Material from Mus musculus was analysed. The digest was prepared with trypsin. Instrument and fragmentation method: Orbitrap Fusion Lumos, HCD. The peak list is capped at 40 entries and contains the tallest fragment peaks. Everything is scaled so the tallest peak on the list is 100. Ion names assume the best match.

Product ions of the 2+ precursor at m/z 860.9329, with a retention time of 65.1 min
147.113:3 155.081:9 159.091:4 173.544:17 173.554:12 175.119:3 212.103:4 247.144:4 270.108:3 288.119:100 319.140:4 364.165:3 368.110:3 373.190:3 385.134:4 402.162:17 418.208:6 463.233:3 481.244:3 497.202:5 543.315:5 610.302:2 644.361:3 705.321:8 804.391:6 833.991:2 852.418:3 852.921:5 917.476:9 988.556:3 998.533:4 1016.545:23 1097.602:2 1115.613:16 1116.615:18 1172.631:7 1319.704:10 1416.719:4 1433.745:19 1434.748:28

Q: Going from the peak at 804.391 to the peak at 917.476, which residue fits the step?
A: The two peaks differ by 113.085; this matches leucine or isoleucine (L/I), residue mass 113.084.

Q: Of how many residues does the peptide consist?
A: Its length is 16 residues.

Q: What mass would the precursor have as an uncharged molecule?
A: It comes to 1719.851 Da, via (m/z − 1.00728) × 2.

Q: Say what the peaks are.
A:
288.119 y3
402.162 y4
705.321 y7
543.315 b5
644.361 b6
804.391 b7
917.476 b8
1016.545 b9
1115.613 b10
1172.631 b11
1319.704 b12
1433.745 b13
270.108 y3-18
385.134 y4-17
998.533 b9-18
1097.602 b10-18
1416.719 b13-17
988.556 a9
852.418 precursor-17(2+)
155.081 PG internal
212.103 NP internal
319.140 GFN internal
373.190 C[Carbamidomethyl]LV internal
418.208 VGFN internal
852.921 precursor-17(2+) isotope
1116.615 b10 isotope
1434.748 b13 isotope

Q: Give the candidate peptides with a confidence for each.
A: {"KDVSLTC[Carbamidomethyl]LVVGFNPGD": "confident, 99%"}

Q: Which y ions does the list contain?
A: y3, y4 and y7.

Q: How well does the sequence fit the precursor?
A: The calculated m/z is 860.9324, so the error is +0.6 ppm.